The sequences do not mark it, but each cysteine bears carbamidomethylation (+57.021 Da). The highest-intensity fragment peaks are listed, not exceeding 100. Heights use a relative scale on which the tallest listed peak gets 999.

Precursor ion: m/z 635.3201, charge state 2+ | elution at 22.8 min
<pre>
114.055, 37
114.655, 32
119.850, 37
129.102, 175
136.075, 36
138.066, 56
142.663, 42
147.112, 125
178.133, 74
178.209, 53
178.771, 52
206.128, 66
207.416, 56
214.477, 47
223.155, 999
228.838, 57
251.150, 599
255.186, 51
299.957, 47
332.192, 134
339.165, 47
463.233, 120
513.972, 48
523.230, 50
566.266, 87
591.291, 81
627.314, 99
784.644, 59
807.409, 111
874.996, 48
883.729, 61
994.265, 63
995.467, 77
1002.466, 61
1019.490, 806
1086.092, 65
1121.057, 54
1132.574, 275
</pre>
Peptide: HIGGSNLQMGQK
Posterior probability: 99%
Close rivals: none
Modified residues: none; Formula: C52H88N18O17S; Calculated monoisotopic mass: 1268.6296 Da; Mass error: -3.1 ppm; Explained intensity: 73%; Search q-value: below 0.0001; Protein match: Nucleotide-diphospho-sugar transferase (Fjoh_2514, A5FGX6); Taxon: Flavobacterium johnsoniae; Measured neutral mass: 1268.626 Da
Annotation:
y(1)-H2O: 129.102
y(1): 147.112
a(2): 223.155
b(2): 251.150
y(3): 332.192
y(4): 463.233
b(6): 566.266
y(5): 591.291
b(8): 807.409
b(10): 995.467
y(10)-NH3: 1002.466
y(10): 1019.490
y(11): 1132.574

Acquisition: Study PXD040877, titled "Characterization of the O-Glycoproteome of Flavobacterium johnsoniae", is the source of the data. The sample was taken from Flavobacterium johnsoniae UW101. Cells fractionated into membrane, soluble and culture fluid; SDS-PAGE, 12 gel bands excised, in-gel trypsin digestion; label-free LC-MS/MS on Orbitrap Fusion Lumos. Sample details: strain: UW101; extract: SDS-PAGE gel bands, trypsin digest. The proteins were cleaved with trypsin. MS/MS acquired on Orbitrap Fusion Lumos.